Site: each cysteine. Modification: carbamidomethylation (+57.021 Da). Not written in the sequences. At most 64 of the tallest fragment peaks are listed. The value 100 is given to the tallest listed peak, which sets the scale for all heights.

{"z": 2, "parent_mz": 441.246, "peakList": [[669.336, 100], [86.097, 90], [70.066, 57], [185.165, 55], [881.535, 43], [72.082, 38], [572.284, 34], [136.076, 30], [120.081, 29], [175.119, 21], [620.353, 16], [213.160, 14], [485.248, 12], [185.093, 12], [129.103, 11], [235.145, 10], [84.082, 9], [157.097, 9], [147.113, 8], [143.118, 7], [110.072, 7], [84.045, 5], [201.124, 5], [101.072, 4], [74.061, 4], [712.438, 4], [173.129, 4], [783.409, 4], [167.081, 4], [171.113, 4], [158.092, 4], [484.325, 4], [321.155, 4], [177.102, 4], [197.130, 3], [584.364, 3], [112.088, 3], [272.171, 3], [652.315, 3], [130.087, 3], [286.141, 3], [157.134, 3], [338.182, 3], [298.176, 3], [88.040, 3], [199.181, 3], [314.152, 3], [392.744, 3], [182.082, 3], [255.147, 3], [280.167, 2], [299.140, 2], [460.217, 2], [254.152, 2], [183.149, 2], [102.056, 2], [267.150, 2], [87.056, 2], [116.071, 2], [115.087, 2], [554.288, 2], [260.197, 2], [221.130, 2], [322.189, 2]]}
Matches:
* IVPSFYR, fairly confident, 95%
Formula: C43H64N10O10
Theoretical neutral mass: 880.4807 Da
Bond coverage: 5 of 6
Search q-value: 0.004
Protein: Glutathione S-transferase (SMACR_01241, A0A8S8ZHI3)
Position in protein: 196-202
Measured neutral mass: 880.477 Da
Stretches of unproven order: I1-V2
Annotated peaks: y(1) +R = 175.119, y(2) +Y = 338.182, y(3) +F = 485.248, y(4) +S = 572.284, y(5) +P = 669.336, b(2) +IV = 213.160, y(1)-NH3 = 158.092, y(2)-NH3 = 321.155, y(5)-NH3 = 652.315, a(2) = 185.165, int PS-CO = 157.097, int PS-H2O = 167.081, int PS = 185.093, int VP = 197.130, imm P = 70.066, imm V = 72.082, imm L/I = 86.097, imm R-NH3 = 112.088, imm F = 120.081, imm Y = 136.076

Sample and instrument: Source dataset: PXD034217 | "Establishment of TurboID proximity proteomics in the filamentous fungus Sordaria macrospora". Sample from Sordaria macrospora. Recorded for this sample: material: mycelium; medium: Sordaria Westergaard's medium with 50 nM biotin and 40 mg/L arginine; time: 4 days growth; treatment: biotin boost 10 µM, 30 min; extract: biotin affinity purification (Strep-Tactin). The enzyme used for digestion was trypsin. Instrument | Q Exactive HF. Fragment m/z values are singly charged equivalents where a charge could be assigned, and as recorded otherwise.